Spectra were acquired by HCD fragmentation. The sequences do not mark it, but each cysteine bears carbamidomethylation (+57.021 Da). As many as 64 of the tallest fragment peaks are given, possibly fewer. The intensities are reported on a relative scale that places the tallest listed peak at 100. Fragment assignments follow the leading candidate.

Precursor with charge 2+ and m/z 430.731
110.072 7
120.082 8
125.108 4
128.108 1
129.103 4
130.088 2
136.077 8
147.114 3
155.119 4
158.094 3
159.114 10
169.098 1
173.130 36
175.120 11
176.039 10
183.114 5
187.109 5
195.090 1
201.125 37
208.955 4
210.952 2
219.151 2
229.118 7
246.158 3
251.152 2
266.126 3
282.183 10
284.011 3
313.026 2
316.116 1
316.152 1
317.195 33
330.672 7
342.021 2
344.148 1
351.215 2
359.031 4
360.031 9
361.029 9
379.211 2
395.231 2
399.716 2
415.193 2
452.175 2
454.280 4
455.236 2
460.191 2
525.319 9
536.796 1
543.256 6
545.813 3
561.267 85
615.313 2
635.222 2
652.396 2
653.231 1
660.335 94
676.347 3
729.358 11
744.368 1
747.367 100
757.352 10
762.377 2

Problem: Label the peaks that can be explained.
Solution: y1 +R 175.120; y2 +A 246.158; y3 +A 317.195; y5 +ED 561.267; y6 +V 660.335; y6^2 330.672; y7 +S 747.367; b2 +LS 201.125; y1-NH3 158.094; y4-NH3 415.193; y5-H2O 543.256; y7-H2O 729.358; b2-H2O 183.114; b3-H2O 282.183; a2 173.130; internal-SV-CO 159.114; internal-SV-H2O 169.098; internal-SV 187.109; internal-VE 229.118; internal-EDA 316.116; internal-SVE 316.152; internal-VED 344.148

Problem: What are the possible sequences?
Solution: LSVEDAAR - 99%

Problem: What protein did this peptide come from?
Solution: Catalase (CAT, P04040), residues 245 to 252.

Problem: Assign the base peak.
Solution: The peak at m/z 747.367 is assigned to y7, which represents the last 7 residues (SVEDAAR), charge 1+.